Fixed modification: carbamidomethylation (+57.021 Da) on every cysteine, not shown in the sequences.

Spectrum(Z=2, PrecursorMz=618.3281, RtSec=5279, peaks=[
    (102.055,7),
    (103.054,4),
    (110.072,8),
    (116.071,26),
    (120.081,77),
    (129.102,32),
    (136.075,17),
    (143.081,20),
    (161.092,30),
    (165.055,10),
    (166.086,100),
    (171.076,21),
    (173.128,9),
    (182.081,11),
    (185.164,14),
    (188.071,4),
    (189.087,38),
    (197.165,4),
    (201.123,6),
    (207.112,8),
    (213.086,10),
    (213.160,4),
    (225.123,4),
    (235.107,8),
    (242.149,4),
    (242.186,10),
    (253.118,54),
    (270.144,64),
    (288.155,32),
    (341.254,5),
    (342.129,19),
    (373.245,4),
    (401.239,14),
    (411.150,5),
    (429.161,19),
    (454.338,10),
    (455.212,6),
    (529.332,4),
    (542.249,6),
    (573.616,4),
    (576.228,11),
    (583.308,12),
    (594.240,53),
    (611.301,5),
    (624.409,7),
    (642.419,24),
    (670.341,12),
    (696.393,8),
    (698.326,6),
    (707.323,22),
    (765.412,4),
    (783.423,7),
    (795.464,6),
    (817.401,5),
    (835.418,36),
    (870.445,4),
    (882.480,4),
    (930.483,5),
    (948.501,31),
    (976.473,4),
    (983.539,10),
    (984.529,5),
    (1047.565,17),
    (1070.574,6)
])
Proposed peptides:
#1 STVIKLPDESF: near certain, 99%
Mass error: -2.3 ppm
Share of listed intensity explained: 76%
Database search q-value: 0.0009
Order not shown by the fragments: S1-T2, P7-E9
Peak identities:
| m/z | ion |
|---|---|
| 102.055 | imm. E |
| 120.081 | imm. F |
| 161.092 | a2 |
| 166.086 | y1 |
| 171.076 | b2-H2O |
| 173.128 | TV-CO internal |
| 185.164 | VI-CO internal |
| 189.087 | b2 |
| 201.123 | TV internal |
| 213.086 | PD internal |
| 213.160 | VI internal |
| 235.107 | y2-H2O |
| 242.186 | IK internal |
| 253.118 | y2 |
| 270.144 | b3-H2O |
| 288.155 | b3 |
| 341.254 | VIK internal |
| 342.129 | PDE internal |
| 373.245 | a4 |
| 401.239 | b4 |
| 429.161 | PDES internal |
| 454.338 | VIKL internal |
| 455.212 | LPDE internal |
| 529.332 | b5 |
| 576.228 | y5-H2O |
| 594.240 | y5 |
| 624.409 | b6-H2O |
| 642.419 | b6 |
| 707.323 | y6 |
| 817.401 | y7-H2O |
| 835.418 | y7 |
| 930.483 | y8-H2O |
| 948.501 | y8 |
| 983.539 | b9 |
| 1047.565 | y9 |
| 1070.574 | b10 |

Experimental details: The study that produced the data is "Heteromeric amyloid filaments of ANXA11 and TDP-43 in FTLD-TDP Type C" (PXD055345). Sample: Homo sapiens. Sample conditions: material: prefrontal cortex, sarkosyl-insoluble filament extract; clinical group: FTLD-TDP type C; extract: sarkosyl-insoluble, chymotrypsin digest; fraction: 2. The peptides result from digestion with chymotrypsin. For these measurements the instrument was Q Exactive Plus and fragmentation was done by HCD.